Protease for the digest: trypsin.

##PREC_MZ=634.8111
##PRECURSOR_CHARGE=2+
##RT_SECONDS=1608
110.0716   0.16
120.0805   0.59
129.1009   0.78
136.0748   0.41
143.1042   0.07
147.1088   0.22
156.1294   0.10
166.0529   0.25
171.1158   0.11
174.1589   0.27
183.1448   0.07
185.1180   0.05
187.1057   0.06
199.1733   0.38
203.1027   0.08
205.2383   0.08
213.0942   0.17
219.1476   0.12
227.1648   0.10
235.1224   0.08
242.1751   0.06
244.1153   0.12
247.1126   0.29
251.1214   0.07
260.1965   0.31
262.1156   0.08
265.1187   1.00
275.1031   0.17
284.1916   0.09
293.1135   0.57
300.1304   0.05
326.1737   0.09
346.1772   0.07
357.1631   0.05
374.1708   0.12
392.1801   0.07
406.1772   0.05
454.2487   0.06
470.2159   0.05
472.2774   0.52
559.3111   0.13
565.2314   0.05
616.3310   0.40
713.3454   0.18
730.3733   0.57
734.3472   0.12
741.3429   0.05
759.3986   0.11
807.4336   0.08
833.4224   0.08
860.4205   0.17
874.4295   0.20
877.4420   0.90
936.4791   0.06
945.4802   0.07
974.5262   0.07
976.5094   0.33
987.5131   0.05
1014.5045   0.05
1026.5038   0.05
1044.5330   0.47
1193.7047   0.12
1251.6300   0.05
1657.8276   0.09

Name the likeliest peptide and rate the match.
EYVFNGSPDIK
ID confidence: 99%
Other contenders: none

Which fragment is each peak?
265.1187 -> a2, 877.4420 -> y8, 129.1009 -> y1-H2O, 120.0805 -> immonium F, 730.3733 -> y7, 293.1135 -> b2, 472.2774 -> y4, 136.0748 -> immonium Y, 616.3310 -> y6, 976.5094 -> y9, 260.1965 -> y2, 713.3454 -> y7-NH3, 275.1031 -> b2-H2O, 860.4205 -> y8-NH3, 559.3111 -> y5, 374.1708 -> b3-H2O, 326.1737 -> int PDI, 392.1801 -> b3

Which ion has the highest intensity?
The ion at m/z 265.1187 is a2, corresponding to the first 2 residues (EY), charge 1+, minus CO.

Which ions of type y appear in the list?
y2, y4, y5, y6, y7, y8 and y9.